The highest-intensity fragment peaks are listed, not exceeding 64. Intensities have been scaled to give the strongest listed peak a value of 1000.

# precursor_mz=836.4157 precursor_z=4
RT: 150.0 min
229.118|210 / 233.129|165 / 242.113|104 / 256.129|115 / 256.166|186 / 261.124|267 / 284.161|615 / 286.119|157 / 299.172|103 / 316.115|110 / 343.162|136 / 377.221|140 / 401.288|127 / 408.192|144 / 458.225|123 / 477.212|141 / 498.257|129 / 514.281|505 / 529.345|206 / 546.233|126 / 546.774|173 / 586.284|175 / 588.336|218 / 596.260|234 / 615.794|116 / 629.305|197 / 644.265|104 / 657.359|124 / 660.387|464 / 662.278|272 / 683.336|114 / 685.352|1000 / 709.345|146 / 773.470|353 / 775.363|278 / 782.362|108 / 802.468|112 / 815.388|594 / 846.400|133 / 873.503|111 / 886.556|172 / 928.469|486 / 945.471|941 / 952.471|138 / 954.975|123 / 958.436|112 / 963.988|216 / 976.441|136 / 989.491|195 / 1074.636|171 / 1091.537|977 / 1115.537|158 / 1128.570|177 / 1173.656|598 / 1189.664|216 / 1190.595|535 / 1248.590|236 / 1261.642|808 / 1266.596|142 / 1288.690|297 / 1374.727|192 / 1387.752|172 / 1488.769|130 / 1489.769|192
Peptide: NLDKDVPYFSSVASTTENLAVYIWDHMVK (confidence 0.99)
Modifications: none | Backbone bonds with an ion: 17 of 28 | Source protein: 6-pyruvoyl tetrahydrobiopterin synthase (pts, A0A8P4GUM0) | Measured neutral mass: 3341.634 Da | Residues the ladder does not order: N1-D3, K4-D5, P7-Y8, A13-E17, M27-K29
Assignments:
y3 377.221
y4 514.281
y5 629.305
y6 815.388
y6++ 408.192
y7 928.469
y8 1091.537
y9 1190.595
y10 1261.642
y11 1374.727
y12 1488.769
y17++ 989.491
b3 343.162
b5 586.284
b6 685.352
b8 945.471
b9++ 546.774
b11 1266.596
b12++ 683.336
b11-H2O 1248.590
b18-NH3++ 976.441
a6 657.359
int(LD) 229.118
int(PY-CO) 233.129
int(PY) 261.124
int(NLA) 299.172
int(DKDV) 458.225
y12 13C 1489.769

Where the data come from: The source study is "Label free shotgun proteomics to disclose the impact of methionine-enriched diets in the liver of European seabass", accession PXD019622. Organism of origin: Dicentrarchus labrax. Sample conditions: material: liver; time: 85 days of feeding. Digestion: trypsin. Acquired on Q Exactive.